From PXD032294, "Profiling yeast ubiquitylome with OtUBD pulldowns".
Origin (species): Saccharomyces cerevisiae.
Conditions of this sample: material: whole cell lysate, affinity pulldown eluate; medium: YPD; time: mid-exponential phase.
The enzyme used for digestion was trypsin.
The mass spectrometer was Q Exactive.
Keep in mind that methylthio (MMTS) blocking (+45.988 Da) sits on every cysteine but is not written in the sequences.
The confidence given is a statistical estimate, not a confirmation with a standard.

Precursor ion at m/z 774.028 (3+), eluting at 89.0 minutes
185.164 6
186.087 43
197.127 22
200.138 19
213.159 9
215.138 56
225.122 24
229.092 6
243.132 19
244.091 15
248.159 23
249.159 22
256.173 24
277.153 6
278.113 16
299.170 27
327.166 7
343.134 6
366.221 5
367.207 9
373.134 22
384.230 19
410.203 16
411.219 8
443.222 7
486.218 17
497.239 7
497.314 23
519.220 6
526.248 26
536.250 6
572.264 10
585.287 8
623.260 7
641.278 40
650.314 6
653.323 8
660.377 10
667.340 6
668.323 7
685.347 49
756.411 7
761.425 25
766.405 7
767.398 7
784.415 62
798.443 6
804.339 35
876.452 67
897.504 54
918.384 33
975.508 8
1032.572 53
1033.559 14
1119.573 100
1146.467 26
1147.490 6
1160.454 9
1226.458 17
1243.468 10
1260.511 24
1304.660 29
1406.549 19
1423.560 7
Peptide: AKNEEIVLYNNNNYDDYTK
Estimated probability: 99%
Calculated monoisotopic mass: 2319.0655 Da
Matched intensity: 41%
Bond coverage: 14 of 18
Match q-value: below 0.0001
Protein's organism: Saccharomyces cerevisiae
Observed mass: 2319.062 Da
Order not shown by the fragments: A1-K2, N3-E4, T18-K19
Explained peaks: b2 = 200.138, y2 = 248.159, int. NNN = 343.134, int. NEE = 373.134, y3 = 411.219, b4 = 443.222, int. NEEI = 486.218, y4 = 526.248, b5 = 572.264, y5-H2O = 623.260, y5 = 641.278, b6-H2O = 667.340, b6-NH3 = 668.323, b6 = 685.347, b7-H2O = 766.405, b7-NH3 = 767.398, b7 = 784.415, y6 = 804.339, b8 = 897.504, y7 = 918.384, y9 = 1146.467, y10-NH3 = 1243.468, y10 = 1260.511, y11-NH3 = 1406.549, y11 = 1423.560